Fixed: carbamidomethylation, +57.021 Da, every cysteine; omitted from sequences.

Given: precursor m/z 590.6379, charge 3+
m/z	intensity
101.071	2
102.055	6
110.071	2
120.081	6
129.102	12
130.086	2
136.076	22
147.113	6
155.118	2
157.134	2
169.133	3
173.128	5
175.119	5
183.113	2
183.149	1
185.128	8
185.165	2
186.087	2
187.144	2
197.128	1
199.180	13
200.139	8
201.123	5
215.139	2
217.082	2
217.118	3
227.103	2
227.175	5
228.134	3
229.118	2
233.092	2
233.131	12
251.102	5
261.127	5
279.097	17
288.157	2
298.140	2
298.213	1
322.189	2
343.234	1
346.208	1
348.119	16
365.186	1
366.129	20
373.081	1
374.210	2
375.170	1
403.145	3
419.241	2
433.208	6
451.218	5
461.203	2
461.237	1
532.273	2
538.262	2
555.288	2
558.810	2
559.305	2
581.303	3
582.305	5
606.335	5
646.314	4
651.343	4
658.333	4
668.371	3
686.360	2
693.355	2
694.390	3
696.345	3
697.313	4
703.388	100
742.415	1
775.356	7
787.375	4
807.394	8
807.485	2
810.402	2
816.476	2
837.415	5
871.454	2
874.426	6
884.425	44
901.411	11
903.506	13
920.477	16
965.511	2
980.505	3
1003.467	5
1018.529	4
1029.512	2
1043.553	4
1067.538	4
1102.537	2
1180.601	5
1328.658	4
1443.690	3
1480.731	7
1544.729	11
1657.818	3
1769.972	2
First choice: NIGQAALVEVENADQAK
Confidence in the match: 90%
Molecular formula: C74H124N22O28
Mass error: -2.1 ppm
Matched intensity: 14%
Order not shown by the fragments: N1-I2, G3-A6, Q15-A16
Identified fragments:
- imm. Q, 101.071
- imm. E, 102.055
- y1-H2O, 129.102
- y1-NH3, 130.086
- y1, 147.113
- a2, 200.139
- y2-NH3, 201.123
- b2, 228.134
- y3, 346.208
- y4, 461.237
- y5, 532.273
- b6-NH3, 538.262
- b6, 555.288
- y6, 646.314
- b7-NH3, 651.343
- b7, 668.371
- y7, 775.356
- y8, 874.426
- y9, 1003.467
- y10, 1102.537

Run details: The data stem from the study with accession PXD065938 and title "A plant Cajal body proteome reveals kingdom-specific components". Sample organism: Nicotiana benthamiana. The sample: material: leaf nuclear fractions and isolated Cajal bodies; extract: fluorescence-activated sorted nuclei and particles, crosslink reversed; method: label-free, Orbitrap Exploris 480, top20 HCD; pooled peak list. The protease here was trypsin. Multiply charged fragments may be listed at their singly charged m/z, since the data were charge-deconvoluted.